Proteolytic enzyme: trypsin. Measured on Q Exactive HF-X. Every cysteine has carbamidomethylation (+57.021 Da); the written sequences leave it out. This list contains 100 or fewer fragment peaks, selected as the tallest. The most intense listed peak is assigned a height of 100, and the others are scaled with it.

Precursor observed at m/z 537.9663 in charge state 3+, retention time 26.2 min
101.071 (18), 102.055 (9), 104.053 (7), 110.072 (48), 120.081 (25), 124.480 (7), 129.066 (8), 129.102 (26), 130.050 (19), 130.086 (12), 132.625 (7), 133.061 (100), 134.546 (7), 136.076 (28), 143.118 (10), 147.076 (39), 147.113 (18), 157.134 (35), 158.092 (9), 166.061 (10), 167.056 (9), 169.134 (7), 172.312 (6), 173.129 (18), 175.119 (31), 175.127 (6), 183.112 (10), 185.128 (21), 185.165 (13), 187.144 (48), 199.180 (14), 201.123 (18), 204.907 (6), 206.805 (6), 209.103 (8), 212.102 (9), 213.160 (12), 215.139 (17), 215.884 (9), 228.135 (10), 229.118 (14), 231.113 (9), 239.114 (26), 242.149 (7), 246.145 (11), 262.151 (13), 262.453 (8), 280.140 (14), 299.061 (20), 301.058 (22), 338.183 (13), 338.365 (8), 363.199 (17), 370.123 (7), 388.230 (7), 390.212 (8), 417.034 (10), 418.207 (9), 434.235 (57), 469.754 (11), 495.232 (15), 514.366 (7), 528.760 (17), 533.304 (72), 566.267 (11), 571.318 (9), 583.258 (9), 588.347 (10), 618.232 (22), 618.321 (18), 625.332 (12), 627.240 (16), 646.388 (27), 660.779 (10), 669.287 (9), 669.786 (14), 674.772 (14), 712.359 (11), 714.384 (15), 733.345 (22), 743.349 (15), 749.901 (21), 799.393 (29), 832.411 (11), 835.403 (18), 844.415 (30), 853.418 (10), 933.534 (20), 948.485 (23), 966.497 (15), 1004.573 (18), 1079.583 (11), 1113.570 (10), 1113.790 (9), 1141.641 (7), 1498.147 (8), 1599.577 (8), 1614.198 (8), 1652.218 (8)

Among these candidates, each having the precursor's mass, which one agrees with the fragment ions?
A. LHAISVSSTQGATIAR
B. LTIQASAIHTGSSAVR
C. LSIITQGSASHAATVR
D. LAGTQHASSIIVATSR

Final answer: D, LAGTQHASSIIVATSR.

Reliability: secure, 99%
What each peak is: imm(Q) = 101.071, imm(H) = 110.072, a2 = 157.134, y1-NH3 = 158.092, y1 = 175.119, b2 = 185.128, b3 = 242.149, y2 = 262.151, y3 = 363.199, b9-H2O²⁺ = 418.207, y4 = 434.235, y5 = 533.304, y11²⁺ = 571.318, y6 = 646.388, y14²⁺ = 714.384, y15²⁺ = 749.901, b9-H2O = 835.403, b9 = 853.418, y9 = 933.534, b10-H2O = 948.485, b10 = 966.497, y10 = 1004.573, b11 = 1079.583, y11 = 1141.641